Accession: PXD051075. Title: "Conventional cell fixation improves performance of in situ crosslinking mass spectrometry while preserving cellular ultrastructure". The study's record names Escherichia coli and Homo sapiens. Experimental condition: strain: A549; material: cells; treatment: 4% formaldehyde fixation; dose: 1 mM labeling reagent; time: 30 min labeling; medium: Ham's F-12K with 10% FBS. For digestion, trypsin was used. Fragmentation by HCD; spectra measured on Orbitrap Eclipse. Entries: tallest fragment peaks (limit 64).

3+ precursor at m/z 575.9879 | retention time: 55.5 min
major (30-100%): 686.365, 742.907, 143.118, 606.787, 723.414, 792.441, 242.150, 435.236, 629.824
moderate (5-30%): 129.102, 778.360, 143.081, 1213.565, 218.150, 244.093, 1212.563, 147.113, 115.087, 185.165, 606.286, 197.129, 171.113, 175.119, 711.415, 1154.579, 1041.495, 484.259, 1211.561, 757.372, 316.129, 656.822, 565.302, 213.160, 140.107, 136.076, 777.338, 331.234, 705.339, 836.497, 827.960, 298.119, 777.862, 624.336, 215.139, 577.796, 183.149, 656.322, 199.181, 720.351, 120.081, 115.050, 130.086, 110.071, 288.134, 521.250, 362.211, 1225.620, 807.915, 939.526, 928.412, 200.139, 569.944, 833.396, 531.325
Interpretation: AAVLLEQERQQEIAK - firm, 99%
Mods: none; Monoisotopic mass: 1724.9421 Da; Explained intensity: 39%; Bond coverage: 9 of 14; Protein: Splicing factor 3B subunit 2 (SF3B2, Q13435); Species: Homo sapiens
Identified fragments: 686.365: y11++; 742.907: y12++; 792.441: y13++; 242.150: b3+; 629.824: y10++; 129.102: y1-H2O+; 143.081: b2+; 218.150: y2+; 147.113: y1+; 115.087: a2+; 565.302: y9++; 331.234: y3+; 827.960: y14++; 130.086: y1-NH3+; 200.139: y2-H2O+